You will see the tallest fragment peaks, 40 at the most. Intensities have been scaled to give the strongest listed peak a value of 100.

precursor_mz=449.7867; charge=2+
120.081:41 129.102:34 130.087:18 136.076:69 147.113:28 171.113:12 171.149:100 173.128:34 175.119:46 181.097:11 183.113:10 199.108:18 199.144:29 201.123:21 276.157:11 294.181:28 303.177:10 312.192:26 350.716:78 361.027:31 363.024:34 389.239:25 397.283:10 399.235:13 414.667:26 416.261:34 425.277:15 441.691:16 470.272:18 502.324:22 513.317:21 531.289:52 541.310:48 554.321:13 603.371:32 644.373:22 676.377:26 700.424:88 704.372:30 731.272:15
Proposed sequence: VVPTILEK
How sure: confident
Elemental formula: C42H75N9O12
Mass error: +5.9 ppm
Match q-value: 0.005
Observed mass: 897.559 Da
Termini: one end was not made by the enzyme
Order not shown by the fragments: none
Assigned peaks:
147.113	y1
276.157	y2
389.239	y3
502.324	y4
603.371	y5
700.424	y6
350.716	y6++
199.144	b2
129.102	y1-H2O
130.087	y1-NH3
171.149	a2
294.181	internal PTI-H2O
312.192	internal PTI
425.277	internal PTIL
554.321	internal PTILE

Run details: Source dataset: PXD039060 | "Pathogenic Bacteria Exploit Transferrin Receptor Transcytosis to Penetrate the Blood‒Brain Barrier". Source species: Homo sapiens. Enzyme: trypsin. The fragmentation method was HCD, and the measurements were made on Q Exactive HF.